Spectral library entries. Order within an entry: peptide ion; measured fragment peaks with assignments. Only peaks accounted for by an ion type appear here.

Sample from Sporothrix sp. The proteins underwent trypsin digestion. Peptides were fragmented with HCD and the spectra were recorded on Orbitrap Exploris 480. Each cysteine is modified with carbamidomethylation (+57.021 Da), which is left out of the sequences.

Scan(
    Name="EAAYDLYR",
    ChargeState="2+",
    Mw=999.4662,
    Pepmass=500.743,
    masses=[136.0758,173.0919,175.1190,183.0760,201.0871,244.1306,338.1830,451.2682,566.2938,729.3585,800.3951],
    heights=[100,21,42,10,9,7,9,25,47,29,19],
    assignment=["Y immonium","a2+","y1+","b2-H2O+","b2+","a3+","y2+","y3+","y4+","y5+","y6+"]
)
Assignment confidence: near certain